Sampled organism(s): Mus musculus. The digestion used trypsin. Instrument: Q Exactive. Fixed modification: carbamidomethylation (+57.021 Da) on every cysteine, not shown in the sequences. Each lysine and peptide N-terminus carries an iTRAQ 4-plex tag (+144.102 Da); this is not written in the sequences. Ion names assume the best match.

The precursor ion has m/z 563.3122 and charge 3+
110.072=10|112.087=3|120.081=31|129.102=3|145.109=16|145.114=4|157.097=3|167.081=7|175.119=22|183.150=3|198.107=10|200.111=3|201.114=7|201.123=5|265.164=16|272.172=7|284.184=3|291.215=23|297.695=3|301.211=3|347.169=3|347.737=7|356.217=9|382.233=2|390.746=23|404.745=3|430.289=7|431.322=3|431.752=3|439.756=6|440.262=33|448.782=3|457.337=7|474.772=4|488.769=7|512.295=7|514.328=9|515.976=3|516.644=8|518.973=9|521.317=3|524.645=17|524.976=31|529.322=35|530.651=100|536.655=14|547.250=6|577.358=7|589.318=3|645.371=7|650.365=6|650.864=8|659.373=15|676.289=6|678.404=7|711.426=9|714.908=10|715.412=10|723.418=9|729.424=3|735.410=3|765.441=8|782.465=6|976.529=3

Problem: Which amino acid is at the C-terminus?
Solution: Lysine (K).

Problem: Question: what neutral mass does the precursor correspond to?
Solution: 1686.915 Da, which is the difference m/z − 1.00728 multiplied by 3.

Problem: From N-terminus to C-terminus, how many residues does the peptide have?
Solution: 11 residues long.

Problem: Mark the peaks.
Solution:
* 291.22 = y1 +K
* 297.70 = y3 2+ +FR
* 782.47 = y5 +ST
* 440.26 = y6 2+ +P
* 301.21 = b1 +R
* 529.32 = b3 +ID
* 265.16 = b3 2+
* 430.29 = y2-NH3
* 577.36 = y3-NH3
* 678.40 = y4-NH3
* 765.44 = y5-NH3
* 431.75 = y6-NH3 2+
* 474.77 = y7-H3PO4 2+
* 645.37 = y10-H3PO4 2+
* 512.30 = b3-NH3
* 711.43 = b5-H3PO4
* 356.22 = b5-H3PO4 2+
* 404.75 = b6-H3PO4 2+
* 650.37 = b10-H3PO4 2+
* 530.65 = parent-H3PO4 3+
* 112.09 = imm(R-NH3)
* 120.08 = imm(F)
* 145.11 = whole tag
* 650.86 = b10-H3PO4 2+ M+1

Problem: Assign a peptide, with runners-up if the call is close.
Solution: RIDIS[Phospho]PSTFRK
Confidence: 99%